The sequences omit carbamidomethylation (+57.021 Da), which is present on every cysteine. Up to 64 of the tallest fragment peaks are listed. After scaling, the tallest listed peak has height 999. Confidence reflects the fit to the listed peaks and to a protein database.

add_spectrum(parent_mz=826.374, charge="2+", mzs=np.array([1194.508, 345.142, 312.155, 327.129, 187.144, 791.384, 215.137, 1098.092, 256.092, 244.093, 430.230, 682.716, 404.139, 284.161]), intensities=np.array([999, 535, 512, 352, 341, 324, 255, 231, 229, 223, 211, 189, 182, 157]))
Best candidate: EQSLFNSDHSVNM(+15.99)K, probability 0.60; alternatively another sequence or form, probability 0.40
Measured neutral mass: 1650.733 Da
Fragment ions: 1194.508 = y10, 345.142 = b3, 327.129 = b3-H2O

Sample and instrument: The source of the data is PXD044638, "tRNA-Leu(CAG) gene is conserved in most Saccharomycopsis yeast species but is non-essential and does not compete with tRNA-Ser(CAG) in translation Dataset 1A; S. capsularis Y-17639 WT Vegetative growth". Taxonomy: Saccharomycopsis capsularis. Proteins were proteolysed with trypsin. Acquisition instrument: Q Exactive. The software merged each recognised isotope cluster into one peak at charge 1.